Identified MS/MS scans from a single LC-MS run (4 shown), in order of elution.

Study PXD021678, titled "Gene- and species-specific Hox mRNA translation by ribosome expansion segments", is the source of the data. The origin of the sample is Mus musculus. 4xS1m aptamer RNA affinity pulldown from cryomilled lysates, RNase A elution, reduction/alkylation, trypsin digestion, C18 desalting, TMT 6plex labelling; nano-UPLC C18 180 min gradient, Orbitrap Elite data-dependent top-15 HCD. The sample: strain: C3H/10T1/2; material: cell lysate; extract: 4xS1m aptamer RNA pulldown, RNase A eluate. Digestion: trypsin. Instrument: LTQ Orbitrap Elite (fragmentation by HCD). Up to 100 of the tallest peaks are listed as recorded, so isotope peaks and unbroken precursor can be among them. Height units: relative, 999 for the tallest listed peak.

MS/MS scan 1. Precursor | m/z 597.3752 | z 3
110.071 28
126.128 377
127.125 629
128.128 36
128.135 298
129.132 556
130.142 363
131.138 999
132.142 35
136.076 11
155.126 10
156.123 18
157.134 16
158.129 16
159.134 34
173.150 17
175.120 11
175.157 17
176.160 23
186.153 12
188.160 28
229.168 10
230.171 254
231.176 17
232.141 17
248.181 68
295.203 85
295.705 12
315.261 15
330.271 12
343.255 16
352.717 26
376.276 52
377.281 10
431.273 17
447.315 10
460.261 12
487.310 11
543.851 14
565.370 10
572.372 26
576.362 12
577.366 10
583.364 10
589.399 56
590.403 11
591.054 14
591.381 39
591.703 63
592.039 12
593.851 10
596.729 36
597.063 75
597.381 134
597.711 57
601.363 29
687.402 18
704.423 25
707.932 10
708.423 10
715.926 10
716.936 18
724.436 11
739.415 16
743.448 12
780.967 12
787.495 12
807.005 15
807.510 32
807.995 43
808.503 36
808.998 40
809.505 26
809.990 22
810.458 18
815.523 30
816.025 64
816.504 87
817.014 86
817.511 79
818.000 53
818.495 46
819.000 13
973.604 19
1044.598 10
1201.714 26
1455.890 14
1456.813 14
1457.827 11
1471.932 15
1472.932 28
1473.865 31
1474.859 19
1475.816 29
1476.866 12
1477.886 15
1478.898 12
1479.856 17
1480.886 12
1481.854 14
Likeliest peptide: [+229.1629]-LSGK[+229.1629]EIN[+0.9840]GRK[+229.1629] (99%)
PTMs: a TMT 6/10/11-plex tag on the N-terminus, a TMT 6/10/11-plex tag on K4, deamidation on N7 and a TMT 6/10/11-plex tag on K10
Share of listed intensity explained: 69%
Protein: Serine/arginine-rich splicing factor 5 (Srsf5, O35326)
Species: Mus musculus
Fragment matches: tag reporter = 126.128 | tag reporter = 127.125 | tag reporter = 128.128 | tag reporter = 128.135 | tag reporter = 129.132 | tag reporter = 130.142 | tag reporter = 131.138 | tag reporter isotope = 132.142 | whole tag = 230.171 | whole tag isotope = 231.176 | y3^2+ = 295.203 | y3^2+ isotope = 295.705 | a1 = 315.261 | b1 = 343.255 | y4^2+ = 352.717 | y1 = 376.276 | y1 isotope = 377.281 | b3 = 487.310 | b6^2+ = 543.851 | y3-17 = 572.372 | y3 = 589.399 | y3 isotope = 590.403 | parent-17^3+ = 591.703 | parent-17^3+ isotope = 592.039 | b7^2+ = 601.363 | y4-17 = 687.402 | y4 = 704.423 | b9^2+ = 707.932 | y9-17^2+ = 715.926 | y9^2+ = 724.436 | b5 = 973.604 | b7 = 1201.714

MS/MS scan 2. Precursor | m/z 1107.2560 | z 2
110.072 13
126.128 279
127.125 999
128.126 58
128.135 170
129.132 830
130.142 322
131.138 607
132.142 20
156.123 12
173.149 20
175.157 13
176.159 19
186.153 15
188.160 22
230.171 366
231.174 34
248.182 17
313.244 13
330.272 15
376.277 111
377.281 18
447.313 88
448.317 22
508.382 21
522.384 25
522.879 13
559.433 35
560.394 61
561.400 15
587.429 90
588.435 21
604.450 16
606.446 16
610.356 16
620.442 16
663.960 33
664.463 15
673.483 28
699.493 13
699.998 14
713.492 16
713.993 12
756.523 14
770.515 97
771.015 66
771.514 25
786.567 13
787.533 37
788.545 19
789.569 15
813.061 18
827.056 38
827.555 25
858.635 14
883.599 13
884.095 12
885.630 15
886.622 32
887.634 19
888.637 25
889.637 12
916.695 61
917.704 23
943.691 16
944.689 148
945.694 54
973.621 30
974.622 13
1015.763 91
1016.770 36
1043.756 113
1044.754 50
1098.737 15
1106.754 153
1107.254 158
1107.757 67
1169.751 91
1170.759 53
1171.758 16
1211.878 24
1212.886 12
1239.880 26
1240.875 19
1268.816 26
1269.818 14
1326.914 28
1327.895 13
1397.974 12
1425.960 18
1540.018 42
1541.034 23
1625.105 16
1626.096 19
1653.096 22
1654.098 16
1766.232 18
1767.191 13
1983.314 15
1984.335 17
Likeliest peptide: [+229.1629]-K[+229.1629]K[+229.1629]VPVSVNLLAK[+229.1629] isolated at M+1 (99%)
PTMs: a TMT 6/10/11-plex tag on the N-terminus, a TMT 6/10/11-plex tag on K1, a TMT 6/10/11-plex tag on K2 and a TMT 6/10/11-plex tag on K12
Share of listed intensity explained: 91%
Protein: Ribosomal L1 domain-containing protein 1 (Rsl1d1, Q8BVY0)
Species: Mus musculus
Fragment matches: tag reporter = 126.128 | tag reporter = 127.125 | tag reporter = 128.126 | tag reporter = 128.135 | tag reporter = 129.132 | tag reporter = 130.142 | tag reporter = 131.138 | tag reporter isotope = 132.142 | whole tag = 230.171 | whole tag isotope = 231.174 | y1 = 376.277 | y1 isotope = 377.281 | y2 = 447.313 | y2 isotope = 448.317 | a1 = 559.433 | y3 = 560.394 | y3 isotope = 561.400 | b1 = 587.429 | b1 isotope = 588.435 | internal PVSVNL = 610.356 | b6^2+ = 663.960 | b6^2+ isotope = 664.463 | y4 = 673.483 | b7^2+ = 713.492 | b7^2+ isotope = 713.993 | b8^2+ = 770.515 | b8^2+ isotope = 771.015 | b8^2+ 2nd isotope = 771.514 | y5 = 787.533 | b9^2+ = 827.056 | b9^2+ isotope = 827.555 | b10^2+ = 883.599 | b10^2+ isotope = 884.095 | a2 = 916.695 | a2 isotope = 917.704 | b2 = 944.689 | b2 isotope = 945.694 | y7 = 973.621 | y7 isotope = 974.622 | a3 = 1015.763 | a3 isotope = 1016.770 | b3 = 1043.756 | b3 isotope = 1044.754 | parent^2+ = 1106.754 | parent^2+ isotope = 1107.254 | parent^2+ 2nd isotope = 1107.757 | y9 = 1169.751 | y9 isotope = 1170.759 | y9 2nd isotope = 1171.758 | a5 = 1211.878 | a5 isotope = 1212.886 | b5 = 1239.880 | b5 isotope = 1240.875 | y10 = 1268.816 | y10 isotope = 1269.818 | b6 = 1326.914 | a7 = 1397.974 | b7 = 1425.960 | b8 = 1540.018 | b8 isotope = 1541.034 | a9 = 1625.105 | a9 isotope = 1626.096 | b9 = 1653.096 | b9 isotope = 1654.098

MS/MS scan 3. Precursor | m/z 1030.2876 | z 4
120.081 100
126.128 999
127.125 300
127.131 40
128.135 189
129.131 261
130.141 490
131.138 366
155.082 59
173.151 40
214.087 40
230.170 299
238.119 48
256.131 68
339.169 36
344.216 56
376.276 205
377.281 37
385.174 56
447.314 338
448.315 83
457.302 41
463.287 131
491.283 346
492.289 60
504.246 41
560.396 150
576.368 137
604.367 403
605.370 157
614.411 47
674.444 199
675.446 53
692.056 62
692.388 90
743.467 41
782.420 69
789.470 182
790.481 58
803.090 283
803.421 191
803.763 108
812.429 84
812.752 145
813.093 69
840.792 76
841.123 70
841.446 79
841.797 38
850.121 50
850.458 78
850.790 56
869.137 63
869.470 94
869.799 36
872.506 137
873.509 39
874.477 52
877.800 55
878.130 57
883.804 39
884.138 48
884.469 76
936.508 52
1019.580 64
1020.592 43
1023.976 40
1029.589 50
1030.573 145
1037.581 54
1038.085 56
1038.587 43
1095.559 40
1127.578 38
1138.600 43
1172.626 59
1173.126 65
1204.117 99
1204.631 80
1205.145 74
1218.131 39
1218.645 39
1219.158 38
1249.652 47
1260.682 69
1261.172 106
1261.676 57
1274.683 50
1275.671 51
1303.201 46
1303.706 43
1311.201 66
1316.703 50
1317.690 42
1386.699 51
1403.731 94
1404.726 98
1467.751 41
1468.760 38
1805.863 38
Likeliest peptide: [+229.1629]-GGFLPPEEIK[+229.1629]ERFDSNC[+57.0215]ITPGTEFM[+15.9949]DNLAK[+229.1629] isolated at M+2 (95%); alternatively [+229.1629]-GGFLPPEEIK[+229.1629]ERFDSNC[+57.0215]ITP[+15.9949]GTEFMDNLAK[+229.1629] isolated at M+2 (5%)
Same sequence; the site is what is uncertain.
PTMs: a TMT 6/10/11-plex tag on the N-terminus, a TMT 6/10/11-plex tag on K10, carbamidomethylation on C17, oxidation on M25 and a TMT 6/10/11-plex tag on K30
Share of listed intensity explained: 67%
Protein: 5'-3' exoribonuclease 2 (Xrn2, Q9DBR1)
Species: Mus musculus
Fragment matches (top candidate): imm F = 120.081 | tag reporter = 126.128 | tag reporter = 127.125 | tag reporter = 127.131 | tag reporter = 128.135 | tag reporter = 129.131 | tag reporter = 130.141 | tag reporter = 131.138 | internal PG = 155.082 | whole tag = 230.170 | internal TPG-18 = 238.119 | internal TPG = 256.131 | b2 = 344.216 | y1 = 376.276 | y1 isotope = 377.281 | internal PGTE = 385.174 | y2 = 447.314 | y2 isotope = 448.315 | a3 = 463.287 | b3 = 491.283 | b3 isotope = 492.289 | y3 = 560.396 | b4 = 604.367 | b4 isotope = 605.370 | y4 = 674.444 | y4 isotope = 675.446 | b14^3+ = 692.056 | b14^3+ isotope = 692.388 | y5 = 789.470 | internal K[+229.1629]ERF = 790.481 | b17^3+ = 812.429 | y13^2+ = 841.446 | b18^3+ = 850.121 | b18^3+ isotope = 850.458 | b18^3+ 2nd isotope = 850.790 | y6-64 = 872.506 | y6-64 isotope = 873.509 | b19^3+ = 883.804 | b19^3+ isotope = 884.138 | b19^3+ 2nd isotope = 884.469 | y6 = 936.508 | y7-64 = 1019.580 | y7-64 isotope = 1020.592 | b14^2+ = 1037.581 | b14^2+ isotope = 1038.085 | b14^2+ 2nd isotope = 1038.587 | b17^2+ = 1218.131 | b18^2+ = 1274.683 | b19-17^2+ = 1316.703 | y11 = 1467.751 | y11 isotope = 1468.760

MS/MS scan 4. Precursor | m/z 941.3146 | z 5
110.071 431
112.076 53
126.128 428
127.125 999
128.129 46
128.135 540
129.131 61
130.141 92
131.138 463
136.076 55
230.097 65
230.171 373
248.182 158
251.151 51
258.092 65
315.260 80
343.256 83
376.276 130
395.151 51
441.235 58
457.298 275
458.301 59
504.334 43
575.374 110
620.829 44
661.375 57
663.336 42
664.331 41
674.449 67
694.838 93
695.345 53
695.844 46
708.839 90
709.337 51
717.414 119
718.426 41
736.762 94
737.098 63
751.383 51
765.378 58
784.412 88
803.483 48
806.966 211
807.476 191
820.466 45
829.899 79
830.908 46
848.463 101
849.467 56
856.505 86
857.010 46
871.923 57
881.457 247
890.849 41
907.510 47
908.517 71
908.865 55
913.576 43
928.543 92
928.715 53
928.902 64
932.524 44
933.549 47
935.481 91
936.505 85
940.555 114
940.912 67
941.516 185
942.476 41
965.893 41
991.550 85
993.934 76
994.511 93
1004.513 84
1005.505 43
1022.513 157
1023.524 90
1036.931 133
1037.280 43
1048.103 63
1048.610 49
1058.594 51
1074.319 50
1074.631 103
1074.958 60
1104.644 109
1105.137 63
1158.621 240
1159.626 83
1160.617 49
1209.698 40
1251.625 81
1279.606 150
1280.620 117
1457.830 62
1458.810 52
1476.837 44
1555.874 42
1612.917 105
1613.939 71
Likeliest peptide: [+229.1629]-INPYMSSPC[+57.0215]HIEM[+15.9949]ILTEK[+229.1629]EQIVPK[+229.1629]PEEEVAQK[+229.1629] isolated at M+2 (98%)
PTMs: a TMT 6/10/11-plex tag on the N-terminus, carbamidomethylation on C9, oxidation on M13, a TMT 6/10/11-plex tag on K18, a TMT 6/10/11-plex tag on K24 and a TMT 6/10/11-plex tag on K32
Share of listed intensity explained: 63%
Fragment matches: imm H = 110.071 | tag reporter = 126.128 | tag reporter = 127.125 | tag reporter = 128.129 | tag reporter = 128.135 | tag reporter = 129.131 | tag reporter = 130.141 | tag reporter = 131.138 | imm Y = 136.076 | internal PC[+57.0215]-28 = 230.097 | whole tag = 230.171 | internal HI = 251.151 | internal PC[+57.0215] = 258.092 | a1 = 315.260 | b1 = 343.256 | y1 = 376.276 | internal PC[+57.0215]H = 395.151 | b2 = 457.298 | b2 isotope = 458.301 | y2 = 504.334 | y3 = 575.374 | y4 = 674.449 | b10^2+ = 708.839 | b10^2+ isotope = 709.337 | b4 = 717.414 | b11^2+ = 765.378 | y5 = 803.483 | y10^2+ = 806.966 | b12^2+ = 829.899 | b5 = 848.463 | b5 isotope = 849.467 | y11^2+ = 856.505 | y11^2+ isotope = 857.010 | y6 = 932.524 | b6 = 935.481 | parent^5+ = 940.912 | y19^3+ = 965.893 | b7-18 = 1004.513 | b7 = 1022.513 | b7 isotope = 1023.524 | y8 = 1158.621 | y8 isotope = 1159.626 | b9 = 1279.606 | b9 isotope = 1280.620 | y10 = 1612.917